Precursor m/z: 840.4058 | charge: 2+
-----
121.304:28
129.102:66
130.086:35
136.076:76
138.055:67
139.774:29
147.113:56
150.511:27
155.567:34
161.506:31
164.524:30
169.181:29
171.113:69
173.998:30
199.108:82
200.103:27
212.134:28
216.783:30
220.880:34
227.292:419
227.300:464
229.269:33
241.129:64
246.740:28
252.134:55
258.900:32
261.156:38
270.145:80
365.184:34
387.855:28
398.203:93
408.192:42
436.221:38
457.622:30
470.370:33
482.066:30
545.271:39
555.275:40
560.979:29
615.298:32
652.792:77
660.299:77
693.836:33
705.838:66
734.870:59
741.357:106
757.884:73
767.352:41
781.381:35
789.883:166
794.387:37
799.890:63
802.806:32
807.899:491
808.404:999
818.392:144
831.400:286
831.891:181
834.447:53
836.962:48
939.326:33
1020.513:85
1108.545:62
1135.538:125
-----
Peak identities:
y1	147.113
y3	365.184
y4	436.221
y7	834.447
y9	1020.513
y10	1135.538
y12²⁺	705.838
y13²⁺	741.357
y14²⁺	789.883
b2	199.108
b3	270.145
b4	398.203
b5	545.271
b6	660.299
b13²⁺	693.836
b14²⁺	767.352
y1-H2O	129.102
y1-NH3	130.086
y14-CH4SO²⁺	757.884
b3-H2O	252.134
a2	171.113
parent-CH4SO²⁺	808.404
parent-H2O²⁺	831.400
parent-NH3²⁺	831.891
Assignment: TPAQFDADELRAAM[Oxidation]K
Confidence: firm, 99%
Modifications: oxidation on M14
Formula: C71H114N20O25S
Mass error: -0.8 ppm
Explained intensity: 50%
Cleavages seen: 11 of 14
Measured neutral mass: 1678.797 Da

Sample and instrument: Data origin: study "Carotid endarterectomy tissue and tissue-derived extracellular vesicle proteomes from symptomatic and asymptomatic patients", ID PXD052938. Sample origin: Homo sapiens. The protein sample was treated with trypsin for digestion. The mass spectrometer used was Orbitrap Exploris 480, with HCD as the fragmentation method.